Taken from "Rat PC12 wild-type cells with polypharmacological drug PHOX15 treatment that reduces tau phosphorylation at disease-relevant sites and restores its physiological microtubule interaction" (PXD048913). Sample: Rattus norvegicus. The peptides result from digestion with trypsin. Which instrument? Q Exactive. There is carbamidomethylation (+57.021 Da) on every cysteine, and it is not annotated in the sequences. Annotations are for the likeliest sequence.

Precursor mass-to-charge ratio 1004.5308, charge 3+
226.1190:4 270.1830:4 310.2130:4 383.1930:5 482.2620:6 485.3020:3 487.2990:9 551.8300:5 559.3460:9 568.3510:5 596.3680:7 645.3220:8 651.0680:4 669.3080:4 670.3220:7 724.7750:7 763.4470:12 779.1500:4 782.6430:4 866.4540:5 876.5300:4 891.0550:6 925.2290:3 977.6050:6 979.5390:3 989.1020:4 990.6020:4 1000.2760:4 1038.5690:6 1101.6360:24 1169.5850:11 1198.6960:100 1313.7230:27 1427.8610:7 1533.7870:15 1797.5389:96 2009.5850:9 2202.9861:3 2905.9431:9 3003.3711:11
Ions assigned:
y4	487.2990
y6 +YL	763.4470
y7 +L	876.5300
y9 +PQ	1101.6360
y10 +P	1198.6960
y11 +D	1313.7230
b3 +GLV	270.1830
b12	1169.5850
b5-H2O	482.2620
internal PQ	226.1190
internal PVL	310.2130
internal PVLGYD	645.3220
Potential peptides: {"GLVTEPGPSSLMPVLGYDPPQLYLAQLR": "90%"}
Mods: none
Formula: C138H219N33O40S
Monoisotopic mass: 3010.5838 Da
Bonds covered: 8 of 27
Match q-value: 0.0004
Observed mass: 3010.571 Da
Order taken from the database: G1-V3, T4-M12, P13-Y17, P20-Q21, Y23-L24, A25-R28